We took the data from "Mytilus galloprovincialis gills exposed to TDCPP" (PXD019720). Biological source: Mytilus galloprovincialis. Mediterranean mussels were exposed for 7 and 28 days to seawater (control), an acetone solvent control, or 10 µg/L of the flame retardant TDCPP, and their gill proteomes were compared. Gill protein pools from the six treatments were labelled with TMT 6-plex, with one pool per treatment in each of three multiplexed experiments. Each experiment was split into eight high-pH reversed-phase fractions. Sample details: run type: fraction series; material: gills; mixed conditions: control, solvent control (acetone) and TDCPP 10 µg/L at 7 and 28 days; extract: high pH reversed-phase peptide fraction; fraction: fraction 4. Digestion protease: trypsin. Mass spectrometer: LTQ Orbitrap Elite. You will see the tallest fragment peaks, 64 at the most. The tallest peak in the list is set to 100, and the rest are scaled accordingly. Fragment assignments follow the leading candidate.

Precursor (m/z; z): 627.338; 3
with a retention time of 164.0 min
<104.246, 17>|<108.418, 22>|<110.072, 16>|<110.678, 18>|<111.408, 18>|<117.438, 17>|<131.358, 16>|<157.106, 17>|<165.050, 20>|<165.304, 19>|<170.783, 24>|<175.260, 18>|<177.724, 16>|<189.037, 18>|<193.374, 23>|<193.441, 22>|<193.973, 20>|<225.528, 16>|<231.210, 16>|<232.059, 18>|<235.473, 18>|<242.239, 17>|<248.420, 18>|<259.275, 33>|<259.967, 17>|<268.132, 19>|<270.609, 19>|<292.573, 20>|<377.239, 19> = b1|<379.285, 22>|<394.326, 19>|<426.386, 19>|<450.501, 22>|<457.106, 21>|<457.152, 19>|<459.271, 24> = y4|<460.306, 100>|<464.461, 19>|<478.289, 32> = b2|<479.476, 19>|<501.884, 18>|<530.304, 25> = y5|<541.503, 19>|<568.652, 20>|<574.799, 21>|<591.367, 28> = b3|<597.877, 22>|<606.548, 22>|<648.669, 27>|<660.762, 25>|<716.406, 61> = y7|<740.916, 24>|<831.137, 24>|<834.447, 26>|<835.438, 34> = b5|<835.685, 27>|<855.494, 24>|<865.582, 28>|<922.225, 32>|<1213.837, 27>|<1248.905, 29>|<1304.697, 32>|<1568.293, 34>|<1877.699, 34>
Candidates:
1. [TMT6plex]-FTLEDTDLSVANAVR (confidence 90%)
Elemental formula: C79[13C]4H135N20[15N]O28; Matched intensity: 15%; Cleavages seen: 7 of 14; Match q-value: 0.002; Source protein: DNA-directed RNA polymerase II subunit RPB3 (MGAL_10B076734, A0A8B6GIV3); Residues the ladder does not order: E4-D5, T6-L8, S9-V10, N12-R15